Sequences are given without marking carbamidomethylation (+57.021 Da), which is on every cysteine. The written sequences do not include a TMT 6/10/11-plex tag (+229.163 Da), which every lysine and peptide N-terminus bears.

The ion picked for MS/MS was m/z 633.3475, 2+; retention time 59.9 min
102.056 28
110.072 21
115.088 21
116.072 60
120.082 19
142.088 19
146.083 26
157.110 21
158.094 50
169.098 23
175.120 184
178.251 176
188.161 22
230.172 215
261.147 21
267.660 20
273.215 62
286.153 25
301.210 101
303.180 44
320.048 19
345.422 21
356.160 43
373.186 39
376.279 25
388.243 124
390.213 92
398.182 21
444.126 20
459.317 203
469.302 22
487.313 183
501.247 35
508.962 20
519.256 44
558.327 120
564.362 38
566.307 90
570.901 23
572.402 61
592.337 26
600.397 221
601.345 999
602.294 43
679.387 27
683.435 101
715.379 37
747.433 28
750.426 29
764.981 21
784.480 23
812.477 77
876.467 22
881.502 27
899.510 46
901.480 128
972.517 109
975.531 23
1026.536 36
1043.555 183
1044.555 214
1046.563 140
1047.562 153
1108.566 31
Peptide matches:
* ASVLM(ox)ESQR, 0.99
Modified residues: oxidation on M5 | Molecular formula: C49[13C]4H93N14[15N]O18S | Calculated monoisotopic mass: 1264.6648 Da | Mass error: +12.3 ppm | Share of listed intensity explained: 62% | Bond coverage: 8 of 8 | Source protein: Metal dependent phosphohydrolase (Dhaf_4279, B8FUL4) | Position in protein: 230-238 | Species: Desulfitobacterium hafniense | Precursor neutral mass: 1264.680 Da | Order taken from the database: none
Fragment annotation:
102.056  E immonium
157.110  y1-H2O
158.094  y1-NH3
175.120  y1
230.172  whole tag
273.215  a1
286.153  y2-NH3
301.210  b1
303.180  y2
373.186  y3-NH3
388.243  b2
390.213  y3
459.317  a3
469.302  b3-H2O
487.313  b3
501.247  y4-H2O
519.256  y4
572.402  a4
600.397  b4
601.345  precursor-CH4SO 2+
602.294  y5-CH4SO
683.435  b5-CH4SO
715.379  y6-CH4SO
747.433  b5
812.477  b6-CH4SO
899.510  b7-CH4SO
901.480  y8-CH4SO

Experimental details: The sample under study is from Desulfitobacterium hafniense DCB-2. Sample conditions: strain: DCB-2; material: cells; extract: OFF-Gel peptide fraction; fraction: 08. The digest was prepared with trypsin. Spectra from Orbitrap Fusion Lumos, fragmentation method HCD.